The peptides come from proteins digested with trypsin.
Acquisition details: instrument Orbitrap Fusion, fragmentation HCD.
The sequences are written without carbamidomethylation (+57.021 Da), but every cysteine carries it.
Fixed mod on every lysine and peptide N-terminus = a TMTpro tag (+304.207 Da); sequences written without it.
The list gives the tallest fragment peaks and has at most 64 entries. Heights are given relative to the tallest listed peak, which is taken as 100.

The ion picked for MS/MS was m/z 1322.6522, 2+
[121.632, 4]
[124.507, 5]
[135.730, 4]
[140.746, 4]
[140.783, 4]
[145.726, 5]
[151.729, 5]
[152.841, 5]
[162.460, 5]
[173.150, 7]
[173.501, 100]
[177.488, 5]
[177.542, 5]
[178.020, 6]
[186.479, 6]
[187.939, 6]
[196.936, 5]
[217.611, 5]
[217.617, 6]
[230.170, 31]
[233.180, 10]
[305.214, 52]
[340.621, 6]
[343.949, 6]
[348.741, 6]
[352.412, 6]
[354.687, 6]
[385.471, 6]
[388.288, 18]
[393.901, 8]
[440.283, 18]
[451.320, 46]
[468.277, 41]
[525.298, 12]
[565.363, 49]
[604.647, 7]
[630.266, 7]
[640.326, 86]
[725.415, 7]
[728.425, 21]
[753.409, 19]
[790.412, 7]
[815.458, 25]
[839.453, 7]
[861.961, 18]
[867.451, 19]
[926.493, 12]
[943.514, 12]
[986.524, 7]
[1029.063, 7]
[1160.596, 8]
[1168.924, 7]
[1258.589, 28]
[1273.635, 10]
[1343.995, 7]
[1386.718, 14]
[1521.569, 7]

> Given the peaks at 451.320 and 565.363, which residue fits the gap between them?
The observed gap, 114.043, agrees with the residue mass of asparagine (N), 114.043.

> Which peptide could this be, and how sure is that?
YGDINFEDLNSEQSYNK
Estimated probability: 0.99

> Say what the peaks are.
451.320: y1
565.363: y2
728.425: y3
815.458: y4
943.514: y5
1273.635: y8
1386.718: y9
468.277: b1
525.298: b2
640.326: b3
753.409: b4
867.451: b5
1258.589: b8
926.493: y5-NH3
440.283: a1
725.415: a4
839.453: a5
305.214: cleaved tag

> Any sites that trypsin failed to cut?
None present.

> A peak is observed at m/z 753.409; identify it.
The peak at m/z 753.409 is the ion b4, which here means the first 4 residues (YGDI), charge 1+.

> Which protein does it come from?
Retinol dehydrogenase 14 (Rdh14, A6HAN7), residues 195 to 211.

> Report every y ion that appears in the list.
y1, y2, y3, y4, y5, y8 and y9.